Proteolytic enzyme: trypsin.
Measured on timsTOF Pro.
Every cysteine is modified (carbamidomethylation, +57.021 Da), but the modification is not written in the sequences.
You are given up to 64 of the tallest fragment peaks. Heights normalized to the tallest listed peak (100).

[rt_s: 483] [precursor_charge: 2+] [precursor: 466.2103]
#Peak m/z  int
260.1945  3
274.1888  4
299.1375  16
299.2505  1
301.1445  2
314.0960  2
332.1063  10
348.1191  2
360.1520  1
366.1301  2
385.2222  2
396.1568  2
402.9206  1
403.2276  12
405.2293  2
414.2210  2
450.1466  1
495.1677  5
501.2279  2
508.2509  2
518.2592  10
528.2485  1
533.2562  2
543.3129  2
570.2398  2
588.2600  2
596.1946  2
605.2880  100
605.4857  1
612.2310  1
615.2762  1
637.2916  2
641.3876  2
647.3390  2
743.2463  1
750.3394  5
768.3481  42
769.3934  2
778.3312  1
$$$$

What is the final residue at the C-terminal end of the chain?
R (arginine).

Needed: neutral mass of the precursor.
Applying (m/z − 1.00728) × 2 yields 930.406 Da.

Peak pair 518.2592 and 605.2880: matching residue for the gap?
The two peaks differ by 87.0288; this matches serine (S), residue mass 87.0320.

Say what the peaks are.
[(274.1888, "y2"), (403.2276, "y3"), (518.2592, "y4"), (605.2880, "y5"), (768.3481, "y6"), (385.2222, "y3-H2O"), (501.2279, "y4-NH3"), (588.2600, "y5-NH3"), (750.3394, "y6-H2O"), (396.1568, "b3-H2O"), (299.1375, "a2"), (314.0960, "SDE-H2O internal"), (332.1063, "SDE internal"), (348.1191, "YSD-H2O internal"), (366.1301, "YSD internal"), (495.1677, "YSDE internal")]

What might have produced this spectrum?
1. YYSDEVR: almost certain, 99%

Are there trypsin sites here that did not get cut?
No missed sites.